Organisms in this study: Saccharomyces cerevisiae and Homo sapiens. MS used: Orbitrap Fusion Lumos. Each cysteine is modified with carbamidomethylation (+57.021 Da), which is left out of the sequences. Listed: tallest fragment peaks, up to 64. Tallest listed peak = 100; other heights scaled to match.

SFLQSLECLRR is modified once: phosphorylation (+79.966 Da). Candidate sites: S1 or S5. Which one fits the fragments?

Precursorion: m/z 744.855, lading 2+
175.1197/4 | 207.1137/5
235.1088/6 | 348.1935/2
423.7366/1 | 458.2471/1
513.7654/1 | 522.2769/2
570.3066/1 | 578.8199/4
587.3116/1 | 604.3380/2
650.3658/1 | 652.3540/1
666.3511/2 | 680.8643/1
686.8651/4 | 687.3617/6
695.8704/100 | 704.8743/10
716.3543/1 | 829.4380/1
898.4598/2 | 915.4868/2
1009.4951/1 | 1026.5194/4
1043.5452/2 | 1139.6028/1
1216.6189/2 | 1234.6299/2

Site: S5. Peptide: SFLQS(ph)LECLRR. The evidence from b2 at 235.1088 and b3 at 348.1935 fits S5 and not S1.

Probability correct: 0.99
Ions assigned:
* 175.1197 = y1
* 604.3380 = y4
* 423.7366 = y6^2+
* 235.1088 = b2
* 348.1935 = b3
* 587.3116 = y4-17
* 716.3543 = y5-17
* 829.4380 = y6-17
* 915.4868 = y7-98
* 1043.5452 = y8-98
* 522.2769 = y8-98^2+
* 578.8199 = y9-98^2+
* 652.3540 = y10-98^2+
* 458.2471 = b4-18
* 1216.6189 = b10-98
* 207.1137 = a2
* 695.8704 = precursor-98^2+